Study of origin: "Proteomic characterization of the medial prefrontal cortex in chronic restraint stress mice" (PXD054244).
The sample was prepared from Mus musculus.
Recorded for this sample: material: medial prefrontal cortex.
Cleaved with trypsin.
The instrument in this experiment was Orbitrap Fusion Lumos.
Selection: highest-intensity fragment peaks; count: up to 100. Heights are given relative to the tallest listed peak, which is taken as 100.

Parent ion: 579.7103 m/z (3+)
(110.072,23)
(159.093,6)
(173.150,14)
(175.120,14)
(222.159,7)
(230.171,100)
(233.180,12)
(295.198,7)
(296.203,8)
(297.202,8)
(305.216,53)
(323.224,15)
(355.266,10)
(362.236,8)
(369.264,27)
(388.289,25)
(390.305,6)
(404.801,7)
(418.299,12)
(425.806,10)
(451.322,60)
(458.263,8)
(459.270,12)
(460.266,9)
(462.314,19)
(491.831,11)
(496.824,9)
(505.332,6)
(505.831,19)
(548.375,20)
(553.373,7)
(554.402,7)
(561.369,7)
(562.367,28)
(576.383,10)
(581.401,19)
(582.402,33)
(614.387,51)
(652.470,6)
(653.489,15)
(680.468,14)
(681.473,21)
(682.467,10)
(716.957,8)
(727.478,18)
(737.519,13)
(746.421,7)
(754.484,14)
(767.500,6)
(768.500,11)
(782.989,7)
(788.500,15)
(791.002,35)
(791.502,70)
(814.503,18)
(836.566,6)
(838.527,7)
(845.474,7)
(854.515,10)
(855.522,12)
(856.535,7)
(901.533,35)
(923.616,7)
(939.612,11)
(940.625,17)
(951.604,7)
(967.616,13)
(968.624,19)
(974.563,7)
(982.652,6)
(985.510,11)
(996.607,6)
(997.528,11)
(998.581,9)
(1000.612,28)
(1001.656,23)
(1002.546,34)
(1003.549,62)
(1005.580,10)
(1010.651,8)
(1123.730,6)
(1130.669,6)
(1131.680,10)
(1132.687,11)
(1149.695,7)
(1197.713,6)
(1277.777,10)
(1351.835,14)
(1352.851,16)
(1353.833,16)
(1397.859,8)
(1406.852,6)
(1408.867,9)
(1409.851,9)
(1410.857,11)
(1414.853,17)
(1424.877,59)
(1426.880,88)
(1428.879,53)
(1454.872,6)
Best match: (+304.21)-K(+304.21)VSSIYK(+304.21)
ID confidence: very high
Calculated monoisotopic mass: 1736.1018 Da
Precursor error: +4.2 ppm
Explained intensity: 24%
Bond coverage: 6 of 6
Source protein: Sodium channel protein type 2 subunit alpha (Scn2a, B1AWN6)
Residues: 1928-1934
Residues the ladder does not order: none
Annotation: 451.32 [y1]; 305.22 [whole tag]; 614.39 [y2]; 901.53 [y5]; 562.37 [b5++]; 1000.61 [y6]; 369.26 [b1++]; 505.83 [b4++]; 462.31 [b3++]; 814.50 [y4]; 727.48 [y3]; 737.52 [b1]; 496.82 [b4-H2O++]; 1010.65 [b4]; 553.37 [b5-H2O++]; 923.62 [b3]; 1123.73 [b5]; 982.65 [a4]